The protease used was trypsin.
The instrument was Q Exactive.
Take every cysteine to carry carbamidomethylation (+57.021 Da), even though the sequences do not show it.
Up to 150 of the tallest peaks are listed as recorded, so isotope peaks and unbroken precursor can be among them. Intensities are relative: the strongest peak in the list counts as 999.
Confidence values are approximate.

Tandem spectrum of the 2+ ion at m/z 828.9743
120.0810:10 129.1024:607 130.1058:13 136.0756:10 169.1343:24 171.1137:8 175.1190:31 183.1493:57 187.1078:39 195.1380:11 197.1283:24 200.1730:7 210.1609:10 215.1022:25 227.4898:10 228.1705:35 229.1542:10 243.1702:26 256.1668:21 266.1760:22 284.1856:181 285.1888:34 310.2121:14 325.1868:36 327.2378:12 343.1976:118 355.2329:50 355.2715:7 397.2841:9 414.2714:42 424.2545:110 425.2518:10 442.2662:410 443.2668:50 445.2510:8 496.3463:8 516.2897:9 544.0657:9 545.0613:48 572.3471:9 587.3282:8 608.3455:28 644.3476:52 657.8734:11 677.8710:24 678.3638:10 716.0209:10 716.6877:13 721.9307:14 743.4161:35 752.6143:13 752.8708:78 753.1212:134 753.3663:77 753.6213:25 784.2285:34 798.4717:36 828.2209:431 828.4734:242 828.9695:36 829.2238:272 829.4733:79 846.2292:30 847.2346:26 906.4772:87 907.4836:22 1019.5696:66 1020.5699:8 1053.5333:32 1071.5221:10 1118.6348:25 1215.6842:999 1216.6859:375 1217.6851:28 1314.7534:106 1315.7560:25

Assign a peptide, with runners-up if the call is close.
* DVKVPVLYVGAAGGVGR | 99%

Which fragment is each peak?
* 136.0756 = immonium Y
* 169.1343 = int(VP-CO)
* 175.1190 = y1
* 187.1078 = a2
* 197.1283 = int(VP)
* 215.1022 = b2
* 228.1705 = int(VK)
* 310.2121 = int(PVL)
* 325.1868 = b3-H2O
* 327.2378 = int(VKV)
* 343.1976 = b3
* 414.2714 = a4
* 424.2545 = b4-H2O
* 442.2662 = b4
* 443.2668 = b4 13C
* 445.2510 = y5
* 516.2897 = y6
* 572.3471 = int(PVLYV)
* 587.3282 = y7
* 608.3455 = y13 2+
* 644.3476 = y8
* 721.9307 = y15 2+
* 743.4161 = y9
* 828.9695 = parent 2+
* 906.4772 = y10
* 907.4836 = y10 13C
* 1019.5696 = y11
* 1020.5699 = y11 13C
* 1118.6348 = y12
* 1215.6842 = y13
* 1216.6859 = y13 13C
* 1217.6851 = y13 13C2
* 1314.7534 = y14
* 1315.7560 = y14 13C

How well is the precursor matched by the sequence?
The error is -1.1 ppm relative to the theoretical m/z of 828.9752.